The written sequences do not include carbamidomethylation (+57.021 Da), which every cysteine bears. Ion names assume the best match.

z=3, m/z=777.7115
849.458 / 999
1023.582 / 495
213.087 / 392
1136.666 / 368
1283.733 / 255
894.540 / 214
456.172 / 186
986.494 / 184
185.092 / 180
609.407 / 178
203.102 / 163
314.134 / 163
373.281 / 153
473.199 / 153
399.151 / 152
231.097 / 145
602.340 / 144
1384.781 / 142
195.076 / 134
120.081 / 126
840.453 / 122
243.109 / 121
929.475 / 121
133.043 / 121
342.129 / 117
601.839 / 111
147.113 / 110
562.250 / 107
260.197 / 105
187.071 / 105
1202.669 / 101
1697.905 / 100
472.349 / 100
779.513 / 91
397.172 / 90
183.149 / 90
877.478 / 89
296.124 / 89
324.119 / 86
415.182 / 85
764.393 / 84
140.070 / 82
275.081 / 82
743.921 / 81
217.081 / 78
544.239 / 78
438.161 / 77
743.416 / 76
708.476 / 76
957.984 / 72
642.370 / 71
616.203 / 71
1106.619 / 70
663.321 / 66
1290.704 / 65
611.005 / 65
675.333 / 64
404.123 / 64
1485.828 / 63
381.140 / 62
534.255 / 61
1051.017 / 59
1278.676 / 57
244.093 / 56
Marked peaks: 147.113 y1 | 260.197 y2 | 373.281 y3 | 472.349 y4 | 609.407 y5 | 708.476 y6 | 779.513 y7 | 894.540 y8 | 1023.582 y9 | 1136.666 y10 | 1283.733 y11 | 642.370 y11++ | 1384.781 y12 | 1485.828 y13 | 743.416 y13++ | 1697.905 y15 | 849.458 y15++ | 929.475 y16++ | 957.984 y17++ | 986.494 y18++ | 1051.017 y19++ | 231.097 b2 | 840.453 y15-H2O++ | 213.087 b2-H2O | 342.129 b3-H2O | 399.151 b4-H2O | 456.172 b5-H2O | 616.203 b6-H2O | 203.102 a2 | 187.071 int. EG | 217.081 int. DT | 244.093 int. EGG | 275.081 int. GGC | 296.124 int. PDT-H2O | 314.134 int. PDT | 404.123 int. EGGC | 415.182 int. PDTT | 562.250 int. PDTTF | 675.333 int. PDTTFI | 120.081 immonium F | 133.043 immonium C(cam) | 743.921 y13++ iso1
Call: ETEGGCPDTTFIEDAVHVLLK
Assignment confidence: firm
PTMs: only the fixed ones
Chemical formula: C101H159N25O36S
Calculated monoisotopic mass: 2330.1100 Da
Intensity explained: 76%
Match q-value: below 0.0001
Source protein: Ankyrin repeat and IBR domain-containing protein 1 (ANKIB1, Q9P2G1)
Protein positions: 635-655
Protein's organism: Homo sapiens

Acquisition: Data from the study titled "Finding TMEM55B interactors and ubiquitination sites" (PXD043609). The sample originates from Homo sapiens. The sample: strain: U2OS; material: cells; genotype: overexpression of TMEM55B-GFP; extract: GFP immunoprecipitation, gel bands. The protein sample was treated with trypsin for digestion. MS instrument: Orbitrap Fusion Lumos | fragmentation: HCD.